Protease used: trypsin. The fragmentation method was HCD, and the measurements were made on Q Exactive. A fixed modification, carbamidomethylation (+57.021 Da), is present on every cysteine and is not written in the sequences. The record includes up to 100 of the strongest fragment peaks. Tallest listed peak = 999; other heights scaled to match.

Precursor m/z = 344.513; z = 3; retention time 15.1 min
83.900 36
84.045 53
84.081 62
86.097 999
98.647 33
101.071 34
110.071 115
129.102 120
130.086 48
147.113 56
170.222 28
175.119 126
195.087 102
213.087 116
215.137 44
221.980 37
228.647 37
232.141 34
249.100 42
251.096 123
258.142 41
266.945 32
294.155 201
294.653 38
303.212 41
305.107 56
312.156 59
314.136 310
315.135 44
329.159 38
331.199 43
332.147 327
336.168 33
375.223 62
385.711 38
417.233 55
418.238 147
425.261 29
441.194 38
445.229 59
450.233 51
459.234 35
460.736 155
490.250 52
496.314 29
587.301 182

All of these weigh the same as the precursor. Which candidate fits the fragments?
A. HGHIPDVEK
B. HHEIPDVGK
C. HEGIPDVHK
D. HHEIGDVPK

Choice A, HGHIPDVEK.

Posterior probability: 0.99
Fragment annotation: [(86.097, "immonium L/I"), (332.147, "b3"), (314.136, "b3-18"), (294.155, "y5(2+)"), (587.301, "y5"), (129.102, "y1-18"), (213.087, "internal PD"), (110.071, "immonium H"), (195.087, "b2"), (84.081, "immonium K-17"), (375.223, "y3"), (312.156, "internal PDV"), (445.229, "b4"), (147.113, "y1"), (417.233, "a4"), (84.045, "immonium E-18"), (490.250, "y4"), (130.086, "y1-17"), (258.142, "y2-18"), (329.159, "b6(2+)"), (441.194, "internal PDVE")]